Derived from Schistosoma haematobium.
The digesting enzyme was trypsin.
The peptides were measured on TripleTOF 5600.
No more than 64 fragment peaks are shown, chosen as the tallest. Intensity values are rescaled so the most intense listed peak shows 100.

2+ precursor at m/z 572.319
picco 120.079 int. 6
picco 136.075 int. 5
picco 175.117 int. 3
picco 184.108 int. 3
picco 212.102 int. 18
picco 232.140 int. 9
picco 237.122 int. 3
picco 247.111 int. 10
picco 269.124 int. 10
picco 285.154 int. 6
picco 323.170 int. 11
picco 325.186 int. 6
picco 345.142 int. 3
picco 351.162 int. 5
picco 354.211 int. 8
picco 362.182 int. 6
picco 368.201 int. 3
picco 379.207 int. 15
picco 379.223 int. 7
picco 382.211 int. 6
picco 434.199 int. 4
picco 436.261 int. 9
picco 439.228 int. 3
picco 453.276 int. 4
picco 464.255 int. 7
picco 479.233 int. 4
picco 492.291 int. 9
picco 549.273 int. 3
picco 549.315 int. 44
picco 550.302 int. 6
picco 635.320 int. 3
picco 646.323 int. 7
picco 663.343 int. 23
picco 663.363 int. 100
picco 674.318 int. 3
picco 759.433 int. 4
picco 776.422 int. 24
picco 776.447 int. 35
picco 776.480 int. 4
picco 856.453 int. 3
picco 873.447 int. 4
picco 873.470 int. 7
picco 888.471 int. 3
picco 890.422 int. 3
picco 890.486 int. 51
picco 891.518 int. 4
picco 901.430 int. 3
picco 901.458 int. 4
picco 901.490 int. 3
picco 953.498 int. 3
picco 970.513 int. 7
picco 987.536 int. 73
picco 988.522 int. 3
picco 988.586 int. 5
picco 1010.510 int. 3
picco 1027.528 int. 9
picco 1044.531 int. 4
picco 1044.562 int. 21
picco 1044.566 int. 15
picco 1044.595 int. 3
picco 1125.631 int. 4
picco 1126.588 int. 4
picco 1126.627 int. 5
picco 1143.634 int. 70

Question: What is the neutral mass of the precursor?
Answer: 1142.623 Da = 2 × (m/z − 1.00728).

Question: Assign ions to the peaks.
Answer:
| m/z | ion |
|---|---|
| 120.079 | immonium F |
| 175.117 | y1 |
| 184.108 | internal PN-CO |
| 212.102 | internal PN |
| 232.140 | y2 |
| 269.124 | internal GPN |
| 285.154 | internal LNG |
| 325.186 | internal PNL |
| 351.162 | b4-NH3 |
| 362.182 | y3-NH3 |
| 379.207 | y3 |
| 382.211 | internal GPNL |
| 439.228 | internal PNLN |
| 464.255 | b5-NH3 |
| 492.291 | y4 |
| 549.315 | y5 |
| 635.320 | b7-NH3 |
| 646.323 | y6-NH3 |
| 663.363 | y6 |
| 776.447 | y7 |
| 873.447 | y8-NH3 |
| 890.486 | y8 |
| 970.513 | y9-NH3 |
| 987.536 | y9 |
| 1027.528 | y10-NH3 |
| 1044.562 | y10 |
| 1143.634 | prec |

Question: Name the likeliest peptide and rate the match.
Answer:
- VGPNLNGLFGR (confidence 0.99)

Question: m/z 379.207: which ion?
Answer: m/z 379.207 is assigned as y3, that is, the last 3 residues (FGR), charge 1+.

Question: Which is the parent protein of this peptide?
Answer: Cytochrome c (MS3_00011172, A0A095AIQ5), residues 33 to 43.

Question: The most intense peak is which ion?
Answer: Peak at m/z 663.363, assigned y6: the last 6 residues (NGLFGR), charge 1+.

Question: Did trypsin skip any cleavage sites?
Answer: None were missed.